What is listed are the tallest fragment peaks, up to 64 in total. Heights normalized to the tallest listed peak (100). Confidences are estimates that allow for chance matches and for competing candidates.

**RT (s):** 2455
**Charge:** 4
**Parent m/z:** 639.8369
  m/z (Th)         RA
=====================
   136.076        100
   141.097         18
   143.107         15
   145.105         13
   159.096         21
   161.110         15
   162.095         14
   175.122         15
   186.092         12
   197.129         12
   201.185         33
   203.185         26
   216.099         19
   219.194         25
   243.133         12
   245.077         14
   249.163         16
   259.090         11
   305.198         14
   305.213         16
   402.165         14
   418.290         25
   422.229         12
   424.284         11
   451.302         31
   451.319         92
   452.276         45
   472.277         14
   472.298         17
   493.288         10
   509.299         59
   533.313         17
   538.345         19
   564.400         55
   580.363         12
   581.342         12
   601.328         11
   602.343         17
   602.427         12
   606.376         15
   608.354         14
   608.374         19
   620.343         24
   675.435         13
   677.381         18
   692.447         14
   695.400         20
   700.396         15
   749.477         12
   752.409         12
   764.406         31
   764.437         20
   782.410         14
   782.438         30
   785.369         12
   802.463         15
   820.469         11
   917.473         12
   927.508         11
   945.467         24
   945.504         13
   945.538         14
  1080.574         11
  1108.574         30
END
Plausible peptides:
* (+304.21)-FGVSSYYLTNADELQIK(+304.21): very strong, 99%
Mods: an iTRAQ 8-plex tag on the N-terminus and an iTRAQ 8-plex tag on K17
Calculated monoisotopic mass: 2555.3733 Da
Share of listed intensity explained: 45%
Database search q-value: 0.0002
Identified fragments: 451.319 y(1) | 564.400 y(2) | 692.447 y(3) | 452.276 b(1) | 509.299 b(2) | 608.374 b(3) | 695.400 b(4) | 782.438 b(5) | 945.504 b(6) | 1108.574 b(7) | 675.435 y(3)-NH3 | 677.381 b(4)-H2O | 764.437 b(5)-H2O | 424.284 a(1) | 216.099 int(TN) | 243.133 int(EL) | 245.077 int(DE) | 136.076 Imm-Y | 305.213 cleaved tag

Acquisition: The sample was taken from Arachis hypogaea. Sample details: run type: fraction series; material: shell; extract: high-pH reversed-phase peptide fraction; itraq channels: mixed treatment conditions. enzyme=trypsin. Instrument for these spectra: TripleTOF 5600.